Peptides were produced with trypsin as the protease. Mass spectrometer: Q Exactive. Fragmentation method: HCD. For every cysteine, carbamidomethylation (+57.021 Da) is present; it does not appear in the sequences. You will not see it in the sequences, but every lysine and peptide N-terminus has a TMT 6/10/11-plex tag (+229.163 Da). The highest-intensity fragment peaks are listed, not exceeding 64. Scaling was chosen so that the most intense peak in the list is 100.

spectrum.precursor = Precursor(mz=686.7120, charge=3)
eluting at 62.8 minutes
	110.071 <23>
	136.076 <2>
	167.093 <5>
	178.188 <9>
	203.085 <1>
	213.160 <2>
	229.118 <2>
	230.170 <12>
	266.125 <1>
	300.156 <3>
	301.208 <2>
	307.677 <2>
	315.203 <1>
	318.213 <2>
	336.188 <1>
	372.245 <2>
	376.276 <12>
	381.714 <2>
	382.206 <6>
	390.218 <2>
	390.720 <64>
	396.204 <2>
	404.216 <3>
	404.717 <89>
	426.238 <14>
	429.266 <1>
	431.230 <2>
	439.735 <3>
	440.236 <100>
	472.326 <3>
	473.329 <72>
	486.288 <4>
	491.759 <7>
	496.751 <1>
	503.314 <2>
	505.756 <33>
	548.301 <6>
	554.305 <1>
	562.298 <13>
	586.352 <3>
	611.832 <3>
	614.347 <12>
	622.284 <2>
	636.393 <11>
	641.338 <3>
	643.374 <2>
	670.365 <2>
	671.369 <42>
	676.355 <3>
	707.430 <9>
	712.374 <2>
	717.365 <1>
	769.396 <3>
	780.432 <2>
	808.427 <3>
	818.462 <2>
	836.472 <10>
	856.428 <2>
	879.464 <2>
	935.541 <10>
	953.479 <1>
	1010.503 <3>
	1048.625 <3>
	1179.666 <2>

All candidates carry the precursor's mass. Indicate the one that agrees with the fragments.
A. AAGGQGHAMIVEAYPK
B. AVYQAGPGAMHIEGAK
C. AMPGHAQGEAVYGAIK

Answer: A
Ion types: b and y; matched: 23 for A, 3 for B and 3 for C.

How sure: 0.99
Assignments:
376.276 → y1
473.329 → y2
636.393 → y3
707.430 → y4
836.472 → y5
935.541 → y6
1048.625 → y7
1179.666 → y8
301.208 → b1
372.245 → b2
429.266 → b3
486.288 → b4
614.347 → b5
671.369 → b6
808.427 → b7
404.717 → b7^2+
879.464 → b8
440.236 → b8^2+
1010.503 → b9
505.756 → b9^2+
562.298 → b10^2+
611.832 → b11^2+
676.355 → b12^2+
818.462 → y5-H2O
396.204 → b7-NH3^2+
431.230 → b8-H2O^2+
496.751 → b9-H2O^2+
586.352 → a5
643.374 → a6
780.432 → a7
203.085 → internal AM
213.160 → internal IV
229.118 → internal VE
266.125 → internal GHA
300.156 → internal VEA
110.071 → imm(H)
136.076 → imm(Y)
230.170 → tag ion